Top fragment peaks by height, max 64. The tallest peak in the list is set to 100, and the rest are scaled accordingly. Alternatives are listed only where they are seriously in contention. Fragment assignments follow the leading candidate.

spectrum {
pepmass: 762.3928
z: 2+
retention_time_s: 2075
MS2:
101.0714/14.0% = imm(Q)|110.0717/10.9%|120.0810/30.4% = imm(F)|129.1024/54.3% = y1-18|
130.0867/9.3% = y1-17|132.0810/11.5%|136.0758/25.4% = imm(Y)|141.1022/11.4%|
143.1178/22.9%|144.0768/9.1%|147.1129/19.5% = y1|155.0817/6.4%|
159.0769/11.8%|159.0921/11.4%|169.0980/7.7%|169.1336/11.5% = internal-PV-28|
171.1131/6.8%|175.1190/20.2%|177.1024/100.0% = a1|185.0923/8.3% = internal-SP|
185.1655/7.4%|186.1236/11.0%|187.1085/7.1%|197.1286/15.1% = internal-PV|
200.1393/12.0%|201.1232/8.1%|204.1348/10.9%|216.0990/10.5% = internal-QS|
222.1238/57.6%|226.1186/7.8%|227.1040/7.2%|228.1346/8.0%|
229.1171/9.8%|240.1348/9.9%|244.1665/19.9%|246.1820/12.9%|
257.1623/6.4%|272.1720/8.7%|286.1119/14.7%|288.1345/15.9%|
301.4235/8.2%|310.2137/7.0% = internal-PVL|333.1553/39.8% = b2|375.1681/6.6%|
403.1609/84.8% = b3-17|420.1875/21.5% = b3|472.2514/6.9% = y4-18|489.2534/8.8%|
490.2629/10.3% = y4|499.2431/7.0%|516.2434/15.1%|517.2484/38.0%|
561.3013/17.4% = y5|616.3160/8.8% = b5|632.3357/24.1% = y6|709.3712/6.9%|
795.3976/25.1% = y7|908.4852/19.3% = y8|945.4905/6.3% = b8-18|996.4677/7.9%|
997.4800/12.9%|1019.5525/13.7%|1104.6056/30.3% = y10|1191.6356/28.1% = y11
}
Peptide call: [Carbamidomethyl]-FQSPVLYAAQQSK
Conf.: more likely than not
Neutral mass: 1522.771 Da

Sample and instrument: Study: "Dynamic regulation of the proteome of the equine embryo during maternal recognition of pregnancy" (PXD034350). This sample is of Equus caballus origin. Proteins were subjected to digestion with trypsin. Precursors were fragmented using HCD; instrument: Q Exactive HF.